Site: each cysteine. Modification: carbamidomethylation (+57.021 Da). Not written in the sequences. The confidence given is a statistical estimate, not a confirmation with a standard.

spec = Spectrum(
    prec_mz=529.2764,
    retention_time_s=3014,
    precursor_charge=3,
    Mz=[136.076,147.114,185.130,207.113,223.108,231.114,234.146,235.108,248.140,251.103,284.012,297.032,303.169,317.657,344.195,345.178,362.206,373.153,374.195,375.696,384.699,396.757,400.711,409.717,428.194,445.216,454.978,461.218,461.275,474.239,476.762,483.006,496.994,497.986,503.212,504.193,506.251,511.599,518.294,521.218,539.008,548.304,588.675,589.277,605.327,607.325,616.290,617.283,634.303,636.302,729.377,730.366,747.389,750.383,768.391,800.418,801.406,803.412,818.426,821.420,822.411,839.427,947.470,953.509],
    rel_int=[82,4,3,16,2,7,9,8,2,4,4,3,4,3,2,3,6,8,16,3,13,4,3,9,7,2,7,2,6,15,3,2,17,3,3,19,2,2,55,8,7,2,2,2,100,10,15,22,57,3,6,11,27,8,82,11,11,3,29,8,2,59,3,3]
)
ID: QFGGMLLAYSGVQSK
Match confidence: 99%
Modifications: none
Chemical formula: C71H112N18O21S
Calculated monoisotopic mass: 1584.7970 Da
Mass error: +6.5 ppm
Matched intensity: 83%
Bond coverage: 11 of 14
Species: Homo sapiens
Fragment ions:
  605.327 y6
  136.076 immonium Y
  768.391 y7
  839.427 y8
  634.303 b6
  518.294 y5
  818.426 b8
  747.389 b7
  617.283 b6-NH3
  504.193 b5-NH3
  207.113 int(AY-CO)
  616.290 b6-H2O
  384.699 y7^2+
  800.418 b8-H2O
  801.406 b8-NH3
  730.366 b7-NH3
  234.146 y2
  821.420 y8-H2O
  521.218 b5
  235.108 int(AY)
  750.383 y7-H2O
  373.153 b4-NH3
  729.377 y14^2+
  362.206 y3
  461.275 y4
  251.103 int(YS)
  147.114 y1
  303.169 y6^2+
  375.696 y7-H2O^2+
  503.212 b5-H2O
  476.762 y9^2+
  185.130 int(LA)
  345.178 y3-NH3
  822.411 y8-NH3
  344.195 y3-H2O
  223.108 int(YS-CO)
  248.140 a2

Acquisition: Origin (species): Homo sapiens. Proteins were proteolysed with trypsin. Fragmentation technique: HCD.